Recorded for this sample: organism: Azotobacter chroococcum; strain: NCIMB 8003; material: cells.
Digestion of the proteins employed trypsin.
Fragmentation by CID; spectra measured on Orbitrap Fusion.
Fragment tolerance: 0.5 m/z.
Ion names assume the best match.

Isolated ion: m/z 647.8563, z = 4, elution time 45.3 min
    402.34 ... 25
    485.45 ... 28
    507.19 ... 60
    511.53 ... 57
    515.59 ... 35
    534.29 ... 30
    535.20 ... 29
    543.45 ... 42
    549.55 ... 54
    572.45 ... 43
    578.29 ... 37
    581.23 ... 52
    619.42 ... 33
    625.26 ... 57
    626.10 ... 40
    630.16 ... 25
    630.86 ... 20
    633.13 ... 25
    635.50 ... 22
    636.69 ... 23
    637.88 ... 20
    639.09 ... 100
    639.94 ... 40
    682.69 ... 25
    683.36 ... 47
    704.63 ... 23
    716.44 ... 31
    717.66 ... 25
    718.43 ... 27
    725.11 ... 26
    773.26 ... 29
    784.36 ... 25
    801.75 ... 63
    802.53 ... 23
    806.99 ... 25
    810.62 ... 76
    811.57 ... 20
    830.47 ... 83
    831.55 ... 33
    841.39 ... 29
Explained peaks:
402.34 → y4
572.45 → y6
716.44 → y8
830.47 → y9
810.62 → y16(2+)
683.36 → b5
784.36 → b6
841.39 → b7
485.45 → b8(2+)
704.63 → b12(2+)
773.26 → b13(2+)
831.55 → y9 iso1
Best match: WRNPETGKPELVHTLNGSGLAVGR [99%]
Modifications: none
Formula: C113H182N36O34
Monoisotopic mass: 2587.3619 Da
Cleavages seen: 10 of 23
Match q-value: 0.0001
Residues whose order the peaks leave open: W1-E5, P9-V12, T14-L15, G17-S18, G19-L20, A21-R24